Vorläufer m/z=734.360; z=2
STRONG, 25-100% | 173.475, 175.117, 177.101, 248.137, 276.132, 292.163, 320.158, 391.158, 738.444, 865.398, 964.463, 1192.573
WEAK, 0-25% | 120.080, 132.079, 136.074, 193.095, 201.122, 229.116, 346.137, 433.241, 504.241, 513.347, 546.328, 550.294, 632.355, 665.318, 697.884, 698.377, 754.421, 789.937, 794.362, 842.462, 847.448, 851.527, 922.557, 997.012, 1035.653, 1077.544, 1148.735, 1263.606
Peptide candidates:
1) (+57.02)-FADLVAEDFIDR, probability 80%
2) something else, probability 20%
Measured neutral mass: 1466.705 Da
Labelled peaks:
m/z 177.101: a1
m/z 391.158: b3
m/z 865.398: y7
m/z 248.137: a2
m/z 1192.573: y10
m/z 964.463: y8
m/z 175.117: y1
m/z 276.132: b2
m/z 504.241: b4
m/z 1077.544: y9
m/z 1263.606: y11
m/z 794.362: y6
m/z 550.294: y4
m/z 201.122: int. DL-CO
m/z 665.318: y5
m/z 120.080: immonium F
m/z 229.116: int. DL

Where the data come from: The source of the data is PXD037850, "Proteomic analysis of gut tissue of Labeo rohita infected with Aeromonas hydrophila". The biological source of the sample is Labeo rohita. SDS lysis, FASP trypsin digestion, C18 tip cleanup; 1 ug peptides on Easy-nLC 1200 with Orbitrap Fusion, 120 min gradient, DDA, label-free quantification. Experimental condition: material: intestine tissue; treatment: vehicle (PBS injection); time: 48 hours post infection. Proteolysis: trypsin. The peptide ions were fragmented by HCD; the mass spectrometer was Orbitrap Fusion.